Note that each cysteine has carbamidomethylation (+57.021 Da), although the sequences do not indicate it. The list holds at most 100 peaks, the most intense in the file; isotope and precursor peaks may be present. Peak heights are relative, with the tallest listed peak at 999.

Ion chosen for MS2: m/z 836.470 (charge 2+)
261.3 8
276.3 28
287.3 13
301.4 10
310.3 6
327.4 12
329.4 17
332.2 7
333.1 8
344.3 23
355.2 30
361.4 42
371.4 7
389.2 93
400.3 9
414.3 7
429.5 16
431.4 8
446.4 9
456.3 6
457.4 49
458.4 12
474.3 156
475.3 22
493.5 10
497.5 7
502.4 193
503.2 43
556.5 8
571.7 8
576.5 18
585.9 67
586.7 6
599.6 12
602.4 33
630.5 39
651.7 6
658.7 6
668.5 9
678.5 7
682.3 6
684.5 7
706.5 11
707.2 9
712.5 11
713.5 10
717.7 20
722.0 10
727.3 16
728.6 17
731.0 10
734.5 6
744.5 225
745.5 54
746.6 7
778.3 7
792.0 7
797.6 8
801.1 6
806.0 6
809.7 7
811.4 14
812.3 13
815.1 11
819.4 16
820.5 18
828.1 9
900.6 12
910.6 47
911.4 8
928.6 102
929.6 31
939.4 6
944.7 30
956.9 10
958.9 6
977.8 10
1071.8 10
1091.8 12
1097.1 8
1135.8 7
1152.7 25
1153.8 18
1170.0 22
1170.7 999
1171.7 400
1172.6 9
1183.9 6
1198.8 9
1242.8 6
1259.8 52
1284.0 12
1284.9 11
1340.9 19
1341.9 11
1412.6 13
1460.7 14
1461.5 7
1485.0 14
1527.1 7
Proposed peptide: IFAGLPETVPATTLNK (secure, 99%)
PTMs: none
Calculated mass: 1670.9243 Da
Matched intensity: 74%
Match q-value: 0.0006
Source protein: acetyl-CoA C-acetyltransferase (MXAN_3791, Q1D5V0)
Taxon: Myxococcus xanthus
Precursor neutral mass: 1670.925 Da
Residues whose order the peaks leave open: I1-G4, P6-E7, T8-V9, P10-K16
Assignments: 1170.7 = y11+, 1171.7 = y11+ 13C, 744.5 = y7+, 502.4 = b5+, 474.3 = a5+, 928.6 = b9+, 389.2 = b4+, 585.9 = y11++, 745.5 = y7+ 13C, 457.4 = y4-H2O+, 910.6 = b9-H2O+, 503.2 = b5+ 13C, 361.4 = a4+, 630.5 = y6-NH3+, 929.6 = b9+ 13C, 944.7 = y9+, 1152.7 = y11-H2O+, 1153.8 = y11-H2O+ 13C, 458.4 = y4-H2O+ 13C, 911.4 = b9-H2O+ 13C

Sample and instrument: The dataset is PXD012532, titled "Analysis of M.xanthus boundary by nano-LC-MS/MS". Sample organism: Myxococcus xanthus DK 1622. Sample details: strain: DK1622; material: colony cells from interaction zone; medium: CTT agar (1.5%); pairing: wild type with wild type (non-boundary); genotype: wild type. Enzyme used for proteolysis: trypsin. Instrument used: LTQ Orbitrap Velos. Fragmentation used: CID. The fragment scans are low resolution (about ±0.5 m/z).